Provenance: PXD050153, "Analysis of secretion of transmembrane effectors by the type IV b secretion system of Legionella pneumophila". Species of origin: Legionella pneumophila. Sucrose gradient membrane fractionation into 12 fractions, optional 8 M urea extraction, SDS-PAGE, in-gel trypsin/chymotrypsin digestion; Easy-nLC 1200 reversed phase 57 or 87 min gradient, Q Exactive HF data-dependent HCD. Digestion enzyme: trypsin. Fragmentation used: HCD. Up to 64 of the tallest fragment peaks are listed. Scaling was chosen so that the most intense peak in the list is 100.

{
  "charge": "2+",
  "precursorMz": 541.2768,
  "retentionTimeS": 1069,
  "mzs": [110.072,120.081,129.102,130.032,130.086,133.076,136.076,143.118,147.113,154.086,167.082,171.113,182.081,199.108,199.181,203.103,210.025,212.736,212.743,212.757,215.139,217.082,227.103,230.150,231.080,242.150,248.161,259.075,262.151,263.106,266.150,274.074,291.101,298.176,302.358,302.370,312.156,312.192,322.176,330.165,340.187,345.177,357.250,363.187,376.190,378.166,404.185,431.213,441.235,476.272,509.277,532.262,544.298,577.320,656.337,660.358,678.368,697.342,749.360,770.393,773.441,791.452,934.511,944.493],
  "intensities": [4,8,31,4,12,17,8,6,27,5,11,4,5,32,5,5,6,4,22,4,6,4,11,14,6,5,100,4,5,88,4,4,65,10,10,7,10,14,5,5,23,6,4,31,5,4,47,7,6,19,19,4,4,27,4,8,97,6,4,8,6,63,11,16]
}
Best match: M(ox)E(me)ITTIDTK
P(correct): 90%
Could also be: nothing close
Chemical formula: C45H80N10O18S
Monoisotopic mass: 1080.5373 Da
Bond coverage: 8 of 8
From protein: Large ribosomal subunit protein uL4 (rplD, Q5ZYP2)
Protein's organism: Legionella pneumophila
Measured neutral mass: 1080.539 Da
Residues the ladder does not order: none
Matched peaks:
y_1-18: 129.102
y_1-17: 130.086
y_1: 147.113
TT internal: 203.103
IT internal: 215.139
DT internal: 217.082
b_2-64: 227.103
y_2-18: 230.150
y_2: 248.161
a_2: 263.106
b_2: 291.101
TID-18 internal: 312.156
TID internal: 330.165
b_3-64: 340.187
y_3-18: 345.177
y_3: 363.187
a_3: 376.190
b_3: 404.185
TTID internal: 431.213
b_4-64: 441.235
y_4: 476.272
prec-64^2: 509.277
y_5: 577.320
y_6-18: 660.358
y_6: 678.368
b_7-64: 770.393
y_7-18: 773.441
y_7: 791.452
y_8: 934.511